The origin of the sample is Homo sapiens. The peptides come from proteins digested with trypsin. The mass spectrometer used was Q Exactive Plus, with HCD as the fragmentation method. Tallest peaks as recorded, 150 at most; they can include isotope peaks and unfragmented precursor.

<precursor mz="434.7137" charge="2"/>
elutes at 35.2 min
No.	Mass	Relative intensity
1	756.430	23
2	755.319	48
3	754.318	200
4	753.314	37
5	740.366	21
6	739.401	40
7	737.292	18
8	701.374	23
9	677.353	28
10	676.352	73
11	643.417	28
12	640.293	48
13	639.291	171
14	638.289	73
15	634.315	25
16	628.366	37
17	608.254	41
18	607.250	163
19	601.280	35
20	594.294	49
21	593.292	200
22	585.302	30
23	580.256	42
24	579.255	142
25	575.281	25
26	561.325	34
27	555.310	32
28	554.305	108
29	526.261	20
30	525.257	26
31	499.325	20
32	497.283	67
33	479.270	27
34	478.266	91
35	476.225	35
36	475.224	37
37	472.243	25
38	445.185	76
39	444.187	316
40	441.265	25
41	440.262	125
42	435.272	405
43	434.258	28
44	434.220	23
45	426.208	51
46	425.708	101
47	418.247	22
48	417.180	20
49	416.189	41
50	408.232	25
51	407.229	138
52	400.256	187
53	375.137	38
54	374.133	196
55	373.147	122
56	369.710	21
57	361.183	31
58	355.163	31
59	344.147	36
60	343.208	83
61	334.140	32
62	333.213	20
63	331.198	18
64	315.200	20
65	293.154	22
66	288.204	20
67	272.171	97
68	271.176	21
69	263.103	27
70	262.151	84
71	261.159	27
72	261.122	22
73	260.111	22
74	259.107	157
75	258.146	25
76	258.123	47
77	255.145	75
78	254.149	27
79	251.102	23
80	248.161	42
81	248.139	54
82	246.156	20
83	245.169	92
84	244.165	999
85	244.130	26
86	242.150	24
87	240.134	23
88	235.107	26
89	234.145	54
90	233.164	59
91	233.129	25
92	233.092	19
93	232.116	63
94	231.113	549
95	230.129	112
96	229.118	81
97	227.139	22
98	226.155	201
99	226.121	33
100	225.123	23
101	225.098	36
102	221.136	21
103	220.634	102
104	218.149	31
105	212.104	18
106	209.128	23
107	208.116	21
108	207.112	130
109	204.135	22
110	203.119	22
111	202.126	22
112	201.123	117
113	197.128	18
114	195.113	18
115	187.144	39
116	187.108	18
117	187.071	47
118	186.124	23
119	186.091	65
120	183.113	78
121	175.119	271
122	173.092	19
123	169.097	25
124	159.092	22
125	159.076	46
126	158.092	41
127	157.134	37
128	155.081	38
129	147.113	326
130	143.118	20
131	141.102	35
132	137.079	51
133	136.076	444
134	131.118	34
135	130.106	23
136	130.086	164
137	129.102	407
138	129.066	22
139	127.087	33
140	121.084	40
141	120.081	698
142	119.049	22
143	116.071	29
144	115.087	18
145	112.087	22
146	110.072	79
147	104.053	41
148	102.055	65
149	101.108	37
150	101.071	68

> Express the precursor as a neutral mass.
867.413 Da, which is the difference m/z − 1.00728 multiplied by 2.

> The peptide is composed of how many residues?
It contains 7 residues.

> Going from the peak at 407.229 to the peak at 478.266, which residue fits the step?
The observed gap, 71.037, agrees with the residue mass of alanine (A), 71.037.

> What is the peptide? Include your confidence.
QFDAYPK, 99%

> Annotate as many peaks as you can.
[(101.071, "a1"), (101.108, "imm(K)"), (120.081, "imm(F)"), (121.084, "imm(F) 13C"), (129.102, "y1-H2O"), (130.086, "y1-NH3"), (130.106, "y1-H2O 13C"), (136.076, "imm(Y)"), (137.079, "imm(Y) 13C"), (147.113, "y1"), (159.076, "DA-CO internal"), (187.071, "DA internal"), (207.112, "AY-CO internal"), (208.116, "AY-CO internal 13C"), (226.155, "y2-H2O"), (227.139, "y2-NH3"), (233.129, "YP-CO internal"), (235.107, "AY internal"), (244.165, "y2"), (245.169, "y2 13C"), (248.139, "a2"), (258.123, "b2-H2O"), (259.107, "b2-NH3"), (260.111, "b2-NH3 13C"), (261.122, "YP internal"), (263.103, "FD internal"), (334.140, "FDA internal"), (373.147, "b3-H2O"), (374.133, "b3-NH3"), (375.137, "b3-NH3 13C"), (407.229, "y3"), (408.232, "y3 13C"), (425.708, "p-H2O++"), (426.208, "p-H2O++ 13C"), (444.187, "b4-H2O"), (478.266, "y4"), (479.270, "y4 13C"), (575.281, "y5-H2O"), (593.292, "y5"), (594.294, "y5 13C"), (607.250, "b5-H2O"), (608.254, "b5-H2O 13C"), (740.366, "y6")]

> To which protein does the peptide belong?
Endoplasmic reticulum-Golgi intermediate compartment protein 3 (ERGIC3, Q9Y282), residues 9 to 15.

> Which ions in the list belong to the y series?
y1, y2, y3, y4, y5 and y6.